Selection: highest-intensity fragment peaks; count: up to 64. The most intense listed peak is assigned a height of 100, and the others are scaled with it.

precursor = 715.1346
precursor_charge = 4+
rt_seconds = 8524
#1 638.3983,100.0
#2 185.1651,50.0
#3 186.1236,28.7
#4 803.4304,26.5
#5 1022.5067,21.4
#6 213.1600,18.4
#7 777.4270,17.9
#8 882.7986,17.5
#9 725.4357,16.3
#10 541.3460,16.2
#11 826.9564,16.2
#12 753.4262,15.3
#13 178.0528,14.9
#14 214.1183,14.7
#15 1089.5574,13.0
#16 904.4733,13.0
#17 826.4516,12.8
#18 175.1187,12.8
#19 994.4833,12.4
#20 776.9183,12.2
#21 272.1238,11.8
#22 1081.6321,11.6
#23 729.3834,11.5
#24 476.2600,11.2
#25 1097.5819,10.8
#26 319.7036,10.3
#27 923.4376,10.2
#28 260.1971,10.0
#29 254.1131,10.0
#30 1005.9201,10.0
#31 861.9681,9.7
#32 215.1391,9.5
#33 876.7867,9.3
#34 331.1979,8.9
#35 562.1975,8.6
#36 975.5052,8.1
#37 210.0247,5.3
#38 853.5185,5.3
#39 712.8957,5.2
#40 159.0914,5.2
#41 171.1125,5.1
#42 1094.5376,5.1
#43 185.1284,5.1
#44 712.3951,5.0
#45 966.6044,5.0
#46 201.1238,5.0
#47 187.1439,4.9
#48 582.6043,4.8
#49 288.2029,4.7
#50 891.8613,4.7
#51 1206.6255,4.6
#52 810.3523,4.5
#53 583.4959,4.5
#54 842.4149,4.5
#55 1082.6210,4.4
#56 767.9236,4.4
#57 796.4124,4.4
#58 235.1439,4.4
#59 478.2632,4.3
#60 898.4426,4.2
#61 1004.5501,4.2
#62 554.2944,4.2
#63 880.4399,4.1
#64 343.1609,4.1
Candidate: VIEVSHWGNIAVEENVDLKHTGAVLK
How sure: high, 99%
Not ruled out: n/a
Modified residues: none | Elemental formula: C128H205N35O39 | Explained intensity: 36% | Organism: Mus musculus | Precursor neutral mass: 2856.509 Da | Order not fixed by the main ion series: V1-I2, E3-N9, E14-V16, H20-V24
Peaks accounted for:
- immonium W, 159.0914
- a2, 185.1651
- b2, 213.1600
- y2, 260.1971
- int(ENV), 343.1609
- y13^2+, 712.3951
- y13^2+ isotope, 712.8957
- y7, 725.4357
- y14-H2O^2+, 767.9236
- y14^2+, 776.9183
- y14^2+ isotope, 777.4270
- y15^2+, 826.4516
- y15^2+ isotope, 826.9564
- y8, 853.5185
- y16^2+, 861.9681
- b16-NH3^2+, 880.4399
- b25^3+, 904.4733
- y9, 966.6044
- b18-NH3^2+, 994.4833
- b9, 1022.5067
- y10, 1081.6321
- b11, 1206.6255

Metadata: The biological material was derived from Mus musculus. For digestion, trypsin was used. Instrument = Q Exactive.